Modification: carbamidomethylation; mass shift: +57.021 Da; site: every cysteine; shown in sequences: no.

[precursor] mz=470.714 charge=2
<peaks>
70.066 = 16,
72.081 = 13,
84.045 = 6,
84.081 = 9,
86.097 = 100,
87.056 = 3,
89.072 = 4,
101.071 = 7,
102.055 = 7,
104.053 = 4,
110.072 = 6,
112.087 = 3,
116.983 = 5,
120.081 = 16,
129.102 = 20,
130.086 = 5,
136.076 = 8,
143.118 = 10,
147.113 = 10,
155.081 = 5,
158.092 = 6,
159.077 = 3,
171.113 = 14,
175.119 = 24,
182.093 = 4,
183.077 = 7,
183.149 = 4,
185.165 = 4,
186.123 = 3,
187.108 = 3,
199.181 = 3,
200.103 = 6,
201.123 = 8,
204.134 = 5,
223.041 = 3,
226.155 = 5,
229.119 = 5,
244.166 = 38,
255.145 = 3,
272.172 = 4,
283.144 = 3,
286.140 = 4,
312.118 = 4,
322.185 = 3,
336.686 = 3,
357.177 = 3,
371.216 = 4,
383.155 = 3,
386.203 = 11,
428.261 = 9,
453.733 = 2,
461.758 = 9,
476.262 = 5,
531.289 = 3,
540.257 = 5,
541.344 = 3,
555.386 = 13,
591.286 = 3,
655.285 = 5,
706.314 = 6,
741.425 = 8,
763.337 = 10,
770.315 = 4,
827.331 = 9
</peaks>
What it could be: {"LGDDAM[+15.9949]FR": "secure"}
Molecular formula: C39H61N11O14S | Theoretical neutral mass: 939.4120 Da | Intensity explained: 43% | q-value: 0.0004 | Source protein: Alternative oxidase isoform A (Esi_0071_0022, D7G615) | Position in protein: 317-324 | Taxon: Ectocarpus siliculosus | Precursor neutral mass: 939.413 Da
Assigned peaks:
* 86.097 = immonium L/I
* 104.053 = immonium M
* 112.087 = immonium R-NH3
* 120.081 = immonium F
* 143.118 = a2
* 158.092 = y1-NH3
* 171.113 = b2
* 175.119 = y1
* 286.140 = b3
* 322.185 = y2
* 383.155 = b4-H2O
* 476.262 = y4-CH4SO
* 540.257 = y4
* 591.286 = y5-CH4SO
* 655.285 = y5
* 706.314 = y6-CH4SO
* 763.337 = y7-CH4SO
* 770.315 = y6
* 827.331 = y7

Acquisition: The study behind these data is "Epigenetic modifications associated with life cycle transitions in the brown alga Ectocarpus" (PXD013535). Source species: Ectocarpus siliculosus. Conditions of this sample: strain: Ec32; material: histones from isolated nuclei; extract: acid-extracted histones, SDS-PAGE gel band, protease digest. The peptides come from proteins digested with trypsin. MS/MS on Q Exactive HF-X, fragmentation by HCD.